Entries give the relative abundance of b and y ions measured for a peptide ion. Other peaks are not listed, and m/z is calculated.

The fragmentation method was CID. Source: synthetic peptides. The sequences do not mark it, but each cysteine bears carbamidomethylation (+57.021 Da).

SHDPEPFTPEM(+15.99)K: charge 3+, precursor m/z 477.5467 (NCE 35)
147.113, 28 y1
212.099, 4 y3++
219.093, 8 b4++
225.098, 65 b2
260.625, 175 y4++
283.614, 84 b5++
294.148, 44 y2
311.149, 213 y5++
332.140, 124 b6++
340.125, 87 b3
384.683, 11 y6++
405.674, 575 b7++
423.191, 30 y3
433.210, 678 y7++
437.178, 43 b4
456.198, 999 b8++
504.725, 9 b9++
520.244, 477 y4
546.258, 8 y9++
566.221, 734 b5
569.246, 17 b10++
621.291, 368 y5
642.764, 42 b11++
663.273, 20 b6
672.300, 2 y11++
768.360, 53 y6
810.342, 83 b7
865.412, 35 y7
911.389, 57 b8
994.455, 1 y8

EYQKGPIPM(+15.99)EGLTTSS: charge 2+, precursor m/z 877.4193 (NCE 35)
293.113, 1 b2
294.130, 5 y3
395.177, 12 y4
421.172, 18 b3
457.243, 2 b8++
508.261, 10 y5
549.267, 12 b4
565.283, 11 y6
595.282, 3 b10++
606.288, 14 b5
667.337, 10 y13++
680.334, 8 b12++
694.325, 25 y7
703.341, 8 b6
730.858, 20 b13++
731.366, 77 y14++
781.382, 67 b14++
812.898, 26 y15++
816.425, 548 b7
824.898, 45 b15++
841.361, 38 y8
913.478, 8 b8
938.414, 999 y9
1051.498, 8 y10
1060.513, 17 b9
1148.550, 20 y11
1189.556, 25 b10
1205.572, 78 y12
1246.577, 7 b11
1333.667, 33 y13
1359.661, 42 b12
1460.709, 19 b13
1461.725, 16 y14
1561.757, 2 b14

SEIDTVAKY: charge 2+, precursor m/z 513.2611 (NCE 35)
182.081, 408 y1
217.082, 581 b2
291.168, 1 y5++
310.176, 280 y2
330.166, 159 b3
381.213, 256 y3
405.224, 68 y7++
422.724, 279 b8++
445.193, 91 b4
469.745, 39 y8++
480.282, 132 y4
546.241, 76 b5
581.329, 168 y5
645.309, 287 b6
696.356, 577 y6
716.346, 467 b7
809.440, 999 y7
844.441, 763 b8
938.483, 6 y8

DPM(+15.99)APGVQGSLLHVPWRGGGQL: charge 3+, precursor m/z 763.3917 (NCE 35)
213.087, 1 b2
260.160, 5 y2
294.167, 4 y6++
317.182, 2 y3
360.122, 74 b3
374.203, 1 y4
387.206, 2 y7++
431.159, 186 b4
431.225, 186 y5
435.733, 6 y8++
485.267, 6 y9++
528.212, 10 b5
553.796, 21 y10++
585.234, 8 b6
587.326, 6 y6
610.338, 10 y11++
660.324, 57 b13++
666.880, 7 y12++
684.302, 25 b7
709.858, 124 b14++
710.396, 124 y13++
738.907, 46 y14++
773.405, 6 y7
802.936, 45 y15++
812.361, 14 b8
851.424, 7 b16++
852.471, 23 y16++
869.382, 6 b9
870.458, 243 y8
880.981, 75 y17++
929.475, 999 b17++
929.508, 999 y18++
956.414, 15 b10
957.986, 9 b18++
965.026, 367 y19++
969.526, 41 y9
986.497, 4 b19++
1015.007, 8 b20++
1038.544, 101 y20++
1069.498, 7 b11
1079.036, 8 b21++
1087.070, 2 y21++
1106.585, 25 y10
1182.582, 11 b12
1219.669, 6 y11
1319.641, 1 b13
1332.754, 2 y12
1418.710, 1 b14
1419.786, 1 y13
1476.807, 1 y14
1604.866, 1 y15
1701.842, 1 b16

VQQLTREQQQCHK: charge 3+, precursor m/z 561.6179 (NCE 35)
228.134, 102 b2
284.172, 6 y2
350.663, 6 y5++
356.193, 25 b3
363.716, 5 b6++
414.693, 9 y6++
428.238, 5 b7++
444.202, 9 y3
469.277, 14 b4
492.267, 10 b8++
556.296, 17 b9++
557.265, 1 y8++
570.325, 7 b5
572.261, 4 y4
607.788, 110 y9++
664.330, 236 y10++
700.320, 15 y5
700.341, 15 b11++
726.426, 6 b6
728.360, 999 y11++
768.870, 29 b12++
792.389, 44 y12++
828.378, 3 y6
855.468, 10 b7
957.421, 5 y7
983.527, 1 b8
1214.569, 1 y9

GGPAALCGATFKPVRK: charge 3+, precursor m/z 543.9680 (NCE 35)
212.103, 31 b3
250.171, 2 y4++
283.140, 69 b4
303.214, 1 y2
314.219, 4 y5++
354.177, 171 b5
387.753, 9 y6++
402.282, 4 y3
438.277, 57 y7++
467.261, 94 b6
473.795, 17 y8++
499.335, 52 y4
502.306, 108 y9++
566.284, 7 b12++
582.321, 273 y10++
614.811, 10 b13++
627.292, 32 b7
627.430, 32 y5
638.863, 999 y11++
664.345, 13 b14++
674.382, 492 y12++
684.313, 11 b8
709.900, 205 y13++
742.396, 9 b15++
755.350, 17 b9
758.427, 70 y14++
774.498, 2 y6
856.398, 5 b10
875.546, 2 y7
1003.467, 6 b11
1003.605, 6 y9
1327.683, 1 b14

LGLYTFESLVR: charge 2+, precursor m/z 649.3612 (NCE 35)
274.187, 107 y2
284.197, 167 b3
375.711, 2 y6++
387.271, 92 y3
426.235, 4 y7++
447.260, 128 b4
474.303, 276 y4
507.766, 37 y8++
548.308, 121 b5
564.308, 140 y9++
592.819, 24 y10++
603.346, 352 y5
695.376, 81 b6
750.414, 666 y6
824.419, 100 b7
851.462, 999 y7
911.451, 32 b8
1014.525, 584 y8
1024.535, 62 b9
1123.603, 80 b10
1127.609, 44 y9
1184.631, 56 y10

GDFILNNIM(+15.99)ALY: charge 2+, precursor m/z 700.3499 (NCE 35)
295.165, 73 y2
320.124, 93 b3
366.202, 53 y3
433.208, 219 b4
513.238, 181 y4
546.292, 394 b5
626.322, 170 y5
660.335, 259 b6
740.365, 239 y6
774.378, 80 b7
854.408, 461 y7
887.462, 83 b8
967.492, 330 y8
1034.498, 205 b9
1080.576, 39 y9
1105.535, 999 b10
1218.619, 530 b11